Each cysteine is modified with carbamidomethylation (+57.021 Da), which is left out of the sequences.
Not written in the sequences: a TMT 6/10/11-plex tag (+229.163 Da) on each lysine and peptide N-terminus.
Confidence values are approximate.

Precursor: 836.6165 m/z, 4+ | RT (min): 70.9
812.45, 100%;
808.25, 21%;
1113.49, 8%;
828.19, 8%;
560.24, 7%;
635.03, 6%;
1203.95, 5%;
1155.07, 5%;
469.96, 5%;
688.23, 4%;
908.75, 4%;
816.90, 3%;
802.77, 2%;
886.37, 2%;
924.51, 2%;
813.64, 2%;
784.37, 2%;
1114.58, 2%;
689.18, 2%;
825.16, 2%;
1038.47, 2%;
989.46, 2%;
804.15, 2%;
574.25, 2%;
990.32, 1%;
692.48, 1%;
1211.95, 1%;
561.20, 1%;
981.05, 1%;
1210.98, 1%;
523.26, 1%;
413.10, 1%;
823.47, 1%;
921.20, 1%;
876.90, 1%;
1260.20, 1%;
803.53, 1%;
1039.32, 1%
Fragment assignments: y6 688.23; y7 +H 825.16; y8^2 +L 469.96; y12^2 635.03; y7-17 or y21^3 808.25; precursor-98^4 812.45; y6 iso1 689.18
Proposed sequence: SHS[Phospho]ANDSEEFFREDDSGADLHNATNLR (0.40); S[Phospho]HSANDSEEFFREDDSGADLHNATNLR (0.35); SHSANDS[Phospho]EEFFREDDSGADLHNATNLR (0.10)
Positional isomers that this scan does not fully resolve.

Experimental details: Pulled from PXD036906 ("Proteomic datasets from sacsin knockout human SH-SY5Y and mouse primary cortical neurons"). The analysed material came from Mus musculus. Enzyme used for proteolysis: trypsin. Fragmentation mode: CID. Fragment tolerance: 0.5 m/z.